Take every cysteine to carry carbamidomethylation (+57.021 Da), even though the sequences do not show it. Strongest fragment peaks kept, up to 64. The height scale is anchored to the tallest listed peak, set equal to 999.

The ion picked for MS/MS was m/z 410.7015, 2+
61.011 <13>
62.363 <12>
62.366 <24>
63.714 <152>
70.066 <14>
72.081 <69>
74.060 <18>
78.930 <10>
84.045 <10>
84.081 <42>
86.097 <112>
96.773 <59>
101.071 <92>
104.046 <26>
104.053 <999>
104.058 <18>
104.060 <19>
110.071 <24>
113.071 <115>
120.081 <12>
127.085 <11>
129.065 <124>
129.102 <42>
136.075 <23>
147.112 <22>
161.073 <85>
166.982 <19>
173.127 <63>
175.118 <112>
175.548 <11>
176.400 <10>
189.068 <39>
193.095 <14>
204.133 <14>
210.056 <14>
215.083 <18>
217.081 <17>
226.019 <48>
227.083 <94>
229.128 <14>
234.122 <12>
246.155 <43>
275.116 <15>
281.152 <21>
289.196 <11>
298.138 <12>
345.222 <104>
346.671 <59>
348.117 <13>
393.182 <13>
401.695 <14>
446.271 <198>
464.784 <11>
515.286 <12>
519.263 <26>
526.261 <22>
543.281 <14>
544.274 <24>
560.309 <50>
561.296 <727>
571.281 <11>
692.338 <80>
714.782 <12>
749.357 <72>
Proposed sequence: AGMN[+0.9840]TVAR
How sure: almost certain, 99%
Bonds covered: 7 of 7; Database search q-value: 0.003; Observed mass: 819.388 Da
Peak assignments:
61.011 <13> unassigned
62.363 <12> unassigned
62.366 <24> unassigned
63.714 <152> unassigned
70.066 <14> unassigned
72.081 <69> imm. V
74.060 <18> imm. T
78.930 <10> unassigned
84.045 <10> unassigned
84.081 <42> unassigned
86.097 <112> unassigned
96.773 <59> unassigned
101.071 <92> a2
104.046 <26> unassigned
104.053 <999> imm. M
104.058 <18> unassigned
104.060 <19> unassigned
110.071 <24> unassigned
113.071 <115> unassigned
120.081 <12> unassigned
127.085 <11> unassigned
129.065 <124> b2
129.102 <42> unassigned
136.075 <23> unassigned
147.112 <22> unassigned
161.073 <85> int GM-28
166.982 <19> unassigned
173.127 <63> unassigned
175.118 <112> y1
175.548 <11> unassigned
176.400 <10> unassigned
189.068 <39> int GM
193.095 <14> unassigned
204.133 <14> unassigned
210.056 <14> unassigned
215.083 <18> unassigned
217.081 <17> int N[+0.9840]T
226.019 <48> unassigned
227.083 <94> unassigned
229.128 <14> y2-17
234.122 <12> unassigned
246.155 <43> y2
275.116 <15> unassigned
281.152 <21> y5(2+)
289.196 <11> unassigned
298.138 <12> unassigned
345.222 <104> y3
346.671 <59> y6(2+)
348.117 <13> unassigned
393.182 <13> unassigned
401.695 <14> parent-18(2+)
446.271 <198> y4
464.784 <11> unassigned
515.286 <12> unassigned
519.263 <26> unassigned
526.261 <22> unassigned
543.281 <14> y5-18
544.274 <24> y5-17
560.309 <50> unassigned
561.296 <727> y5
571.281 <11> unassigned
692.338 <80> y6
714.782 <12> unassigned
749.357 <72> y7

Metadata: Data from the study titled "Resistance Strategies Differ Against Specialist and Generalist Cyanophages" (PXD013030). Sample conditions: organism: Synechococcus; treatment: cyanophage infection. Digestion: trypsin. Recorded with HCD fragmentation (instrument: Q Exactive).